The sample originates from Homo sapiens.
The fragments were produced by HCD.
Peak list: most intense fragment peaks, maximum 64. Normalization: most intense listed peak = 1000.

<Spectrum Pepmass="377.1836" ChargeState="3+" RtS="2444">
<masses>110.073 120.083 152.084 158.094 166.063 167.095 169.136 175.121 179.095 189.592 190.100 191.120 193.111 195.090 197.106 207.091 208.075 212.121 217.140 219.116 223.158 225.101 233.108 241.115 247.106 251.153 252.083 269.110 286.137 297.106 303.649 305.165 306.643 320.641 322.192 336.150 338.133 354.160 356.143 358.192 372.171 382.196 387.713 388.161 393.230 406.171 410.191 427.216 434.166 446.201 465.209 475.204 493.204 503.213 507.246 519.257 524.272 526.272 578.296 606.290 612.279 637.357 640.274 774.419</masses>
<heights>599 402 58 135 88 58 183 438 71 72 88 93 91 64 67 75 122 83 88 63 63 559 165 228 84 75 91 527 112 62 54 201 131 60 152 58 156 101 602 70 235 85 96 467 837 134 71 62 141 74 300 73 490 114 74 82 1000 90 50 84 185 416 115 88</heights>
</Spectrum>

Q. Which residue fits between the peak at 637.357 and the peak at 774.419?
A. They sit 137.062 apart, and that matches histidine (H) (residue mass 137.059).

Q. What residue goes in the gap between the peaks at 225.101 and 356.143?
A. The distance between the peaks is 131.042, which fits the residue mass of methionine (M), 131.040.

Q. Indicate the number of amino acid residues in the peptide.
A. 9 residues in total.

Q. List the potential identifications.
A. SHMHLMAFR, 99%

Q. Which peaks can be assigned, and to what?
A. 110.07 -> imm. H; 120.08 -> imm. F; 158.09 -> y1-NH3; 175.12 -> y1; 191.12 -> internal-AF-CO; 197.11 -> a2; 207.09 -> b2-H2O; 219.12 -> internal-AF; 223.16 -> internal-HL-CO; 225.10 -> b2; 241.12 -> internal-HM-CO; 247.11 -> b4++; 251.15 -> internal-HL; 269.11 -> internal-HM; 303.65 -> b5++; 305.17 -> y2-NH3; 322.19 -> y2; 338.13 -> b3-H2O; 356.14 -> b3; 382.20 -> internal-MHL; 387.71 -> y6++; 393.23 -> y3; 406.17 -> internal-HMH; 465.21 -> a4; 493.20 -> b4; 507.25 -> y4-NH3; 519.26 -> internal-HMHL; 524.27 -> y4; 578.30 -> a5; 606.29 -> b5; 637.36 -> y5; 774.42 -> y6

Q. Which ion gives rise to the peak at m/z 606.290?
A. Assignment for m/z 606.290: b5, i.e. the first 5 residues (SHMHL), charge 1+.

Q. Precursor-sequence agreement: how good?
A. Referenced to the computed m/z of 377.1846, the error is -2.8 ppm.